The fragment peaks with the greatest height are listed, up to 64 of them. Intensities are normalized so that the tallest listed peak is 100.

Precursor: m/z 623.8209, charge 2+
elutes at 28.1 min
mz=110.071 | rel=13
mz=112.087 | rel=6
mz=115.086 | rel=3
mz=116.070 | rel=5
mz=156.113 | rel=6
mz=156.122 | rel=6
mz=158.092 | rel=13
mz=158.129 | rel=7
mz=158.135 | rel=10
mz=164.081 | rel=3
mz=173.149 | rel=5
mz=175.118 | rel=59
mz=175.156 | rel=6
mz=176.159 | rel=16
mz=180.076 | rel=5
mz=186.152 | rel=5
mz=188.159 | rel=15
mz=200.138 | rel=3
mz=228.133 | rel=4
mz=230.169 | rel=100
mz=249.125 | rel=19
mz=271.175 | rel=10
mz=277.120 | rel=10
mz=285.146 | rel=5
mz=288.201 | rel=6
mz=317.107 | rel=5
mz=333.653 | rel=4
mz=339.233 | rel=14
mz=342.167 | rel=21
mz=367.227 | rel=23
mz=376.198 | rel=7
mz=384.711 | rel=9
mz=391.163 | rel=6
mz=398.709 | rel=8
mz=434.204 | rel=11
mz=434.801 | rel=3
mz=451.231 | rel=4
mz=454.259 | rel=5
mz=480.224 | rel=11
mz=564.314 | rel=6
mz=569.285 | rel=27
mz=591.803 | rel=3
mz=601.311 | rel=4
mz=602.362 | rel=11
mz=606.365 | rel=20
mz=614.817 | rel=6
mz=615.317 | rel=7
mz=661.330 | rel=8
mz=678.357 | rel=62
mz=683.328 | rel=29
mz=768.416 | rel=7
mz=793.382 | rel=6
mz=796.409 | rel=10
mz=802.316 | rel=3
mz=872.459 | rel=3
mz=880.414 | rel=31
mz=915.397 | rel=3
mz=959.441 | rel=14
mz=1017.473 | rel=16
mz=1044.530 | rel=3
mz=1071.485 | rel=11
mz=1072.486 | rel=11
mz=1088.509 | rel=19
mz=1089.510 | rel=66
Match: (tmt)-HSDNIM(diox)IR
Conf.: probable, 90%
Modifications: a TMT 6/10/11-plex tag on the N-terminus and dioxidation on M6 | Mass error: -5.3 ppm | Share of listed intensity explained: 66% | Backbone bonds with an ion: 7 of 7 | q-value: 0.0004 | Stretches of unproven order: none
Peak labels: 110.071 [imm H]; 112.087 [imm R-17]; 158.092 [y1-17]; 175.118 [y1]; 200.138 [int(NI-28)]; 228.133 [int(NI)]; 230.169 [whole tag]; 249.125 [int(IM(diox)-28)]; 271.175 [y2-17]; 277.120 [int(IM(diox))]; 288.201 [y2]; 317.107 [int(SDN)]; 333.653 [b4-17^2+]; 339.233 [a1]; 342.167 [b4^2+]; 367.227 [b1]; 391.163 [int(NIM(diox))]; 398.709 [b5^2+]; 434.204 [y3-17]; 451.231 [y3]; 454.259 [b2]; 480.224 [b6^2+]; 564.314 [y4]; 569.285 [b3]; 614.817 [parent-18^2+]; 615.317 [parent-18^2+ isotope]; 661.330 [y5-17]; 678.357 [y5]; 683.328 [b4]; 768.416 [a5]; 793.382 [y6]; 796.409 [b5]; 880.414 [y7]; 959.441 [b6]

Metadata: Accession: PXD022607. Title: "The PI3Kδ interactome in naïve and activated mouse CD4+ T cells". The sample is from Mus musculus. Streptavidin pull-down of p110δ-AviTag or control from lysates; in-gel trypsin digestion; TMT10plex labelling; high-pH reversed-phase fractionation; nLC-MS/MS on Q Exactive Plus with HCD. Sample conditions: material: CD4+ T cell blasts; extract: streptavidin affinity purification; mixed: p110δ-AviTag vs control pull-down, unstimulated vs TCR-stimulated. Peptides were produced with trypsin as the protease. Instrument and fragmentation method: Q Exactive Plus, HCD.